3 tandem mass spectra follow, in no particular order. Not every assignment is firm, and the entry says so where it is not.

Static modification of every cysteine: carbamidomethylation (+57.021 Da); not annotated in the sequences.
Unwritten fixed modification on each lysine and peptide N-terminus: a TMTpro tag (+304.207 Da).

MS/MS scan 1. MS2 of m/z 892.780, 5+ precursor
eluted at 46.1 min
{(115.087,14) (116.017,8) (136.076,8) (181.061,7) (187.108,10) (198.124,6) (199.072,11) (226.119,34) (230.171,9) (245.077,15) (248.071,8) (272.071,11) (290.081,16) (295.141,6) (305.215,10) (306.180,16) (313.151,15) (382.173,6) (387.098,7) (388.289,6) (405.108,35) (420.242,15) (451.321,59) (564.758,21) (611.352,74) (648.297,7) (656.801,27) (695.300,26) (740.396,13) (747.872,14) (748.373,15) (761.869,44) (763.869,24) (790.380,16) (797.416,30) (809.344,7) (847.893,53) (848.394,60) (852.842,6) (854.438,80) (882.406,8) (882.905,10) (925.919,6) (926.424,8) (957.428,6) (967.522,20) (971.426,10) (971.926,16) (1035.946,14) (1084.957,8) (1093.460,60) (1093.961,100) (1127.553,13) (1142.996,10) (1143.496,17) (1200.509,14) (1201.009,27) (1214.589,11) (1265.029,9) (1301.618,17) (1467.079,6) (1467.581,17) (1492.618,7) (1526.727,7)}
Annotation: Imm-Y at 136.076, PQ-CO internal at 198.124, PQ internal at 226.119, ED internal at 245.077, SC internal at 248.071, CE-H2O internal at 272.071, CE internal at 290.081, PQS-H2O internal at 295.141, whole tag at 305.215, y2++ at 306.180, PQS internal at 313.151, CED-H2O internal at 387.098, CED internal at 405.108, b1+ at 420.242, y1+ at 451.321, b7++ at 564.758, y2+ at 611.352, b9++ at 656.801, b3+ at 695.300, y3+ at 740.396, b11++ at 761.869, y11++ at 763.869, b12++ at 790.380, y4+ at 797.416, b5+ at 809.344, b13++ at 847.893, b13++ isotope at 848.394, y5+ at 854.438, b14-H2O++ at 882.406, b14-H2O++ isotope at 882.905, y6+ at 967.522, b15++ at 971.426, b15++ isotope at 971.926, b16++ at 1035.946, b17-NH3++ at 1084.957, b17++ at 1093.460, b17++ isotope at 1093.961, y7+ at 1127.553, b18++ at 1142.996, b18++ isotope at 1143.496, b19++ at 1200.509, b19++ isotope at 1201.009, y8+ at 1214.589, b20++ at 1265.029, y9+ at 1301.618, b23++ at 1467.079, b23++ isotope at 1467.581, y11+ at 1526.727
Candidate: DCDGGYRPSPLGDSCEDVDECEDPQSSCLGGECK picked at isotope +1 (99%)
Modifications: only the fixed ones | Bond coverage: 24 of 33 | Protein: Latent-transforming growth factor beta-binding protein 2 (LTBP2, Q14767) | Position in protein: 1119-1152

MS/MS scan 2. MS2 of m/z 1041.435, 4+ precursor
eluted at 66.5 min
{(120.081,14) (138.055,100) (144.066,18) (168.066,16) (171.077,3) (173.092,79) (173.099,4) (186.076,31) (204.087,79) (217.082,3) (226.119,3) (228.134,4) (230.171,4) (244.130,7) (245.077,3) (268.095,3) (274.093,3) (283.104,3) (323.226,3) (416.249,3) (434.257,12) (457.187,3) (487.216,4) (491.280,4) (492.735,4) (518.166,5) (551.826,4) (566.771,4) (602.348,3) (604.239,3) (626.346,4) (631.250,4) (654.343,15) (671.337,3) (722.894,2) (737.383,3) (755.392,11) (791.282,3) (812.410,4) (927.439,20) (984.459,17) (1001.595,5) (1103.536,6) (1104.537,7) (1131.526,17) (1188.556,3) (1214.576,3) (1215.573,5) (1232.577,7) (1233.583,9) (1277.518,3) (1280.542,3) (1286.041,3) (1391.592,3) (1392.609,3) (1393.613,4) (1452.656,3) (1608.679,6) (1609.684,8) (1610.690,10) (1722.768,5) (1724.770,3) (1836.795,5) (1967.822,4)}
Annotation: Imm-F at 120.081, APG internal at 226.119, b1+ at 434.257, b2+ at 491.280, a3+ at 626.346, b3+ at 654.343, b4-H2O+ at 737.383, b4+ at 755.392, b5+ at 812.410, b6+ at 927.439, b7+ at 984.459, a8+ at 1103.536, a8+ isotope at 1104.537, b8+ at 1131.526, b9-H2O+ at 1214.576, b9+ at 1232.577, b9+ isotope at 1233.583, b10+ at 1392.609, b10+ isotope at 1393.613, b12+ at 1608.679, b12+ isotope at 1609.684, b12+ 2nd isotope at 1610.690, b14+ at 1836.795
Candidate: EGYTGDGFTCTDLDECSENLNLCGNGQCLNAPGGY (90%)
Modifications: only the fixed ones | Bond coverage: 12 of 34 | Protein: Fibrillin-1 (FBN1, P35555) | Position in protein: 1393-1427 | Termini: one end was not made by the enzyme

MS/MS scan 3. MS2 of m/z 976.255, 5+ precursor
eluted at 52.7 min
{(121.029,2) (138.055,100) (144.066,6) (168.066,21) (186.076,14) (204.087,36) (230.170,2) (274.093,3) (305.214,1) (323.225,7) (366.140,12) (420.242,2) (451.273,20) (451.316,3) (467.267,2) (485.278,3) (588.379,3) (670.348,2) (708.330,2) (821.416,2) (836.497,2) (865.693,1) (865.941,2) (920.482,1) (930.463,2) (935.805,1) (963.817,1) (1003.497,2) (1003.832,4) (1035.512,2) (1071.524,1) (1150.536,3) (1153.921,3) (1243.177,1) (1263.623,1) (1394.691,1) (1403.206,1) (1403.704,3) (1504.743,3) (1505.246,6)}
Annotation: whole tag at 305.214, b1+ at 420.242, b3+ at 708.330, b4+ at 821.416, b5+ at 920.482, b6+ at 1035.512, b7+ at 1150.536, b8+ at 1263.623, b18++ at 1394.691
Candidate: DQCIVDDITYNVN(deam)DTFHKRHEEGHMLNCTCFGQGR picked at isotope +1 (20%); DQCIVDDITYN(deam)VNDTFHKRHEEGHMLNCTCFGQGR picked at isotope +1 (20%); DQCIVDDITYNVNDTFHKRHEEGHMLN(deam)CTCFGQGR picked at isotope +1 (5%)

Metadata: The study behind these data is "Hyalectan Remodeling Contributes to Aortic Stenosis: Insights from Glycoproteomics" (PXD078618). Sample origin: Homo sapiens. Enzyme used for proteolysis: trypsin. For these measurements the instrument was Orbitrap Ascend and fragmentation was done by HCD.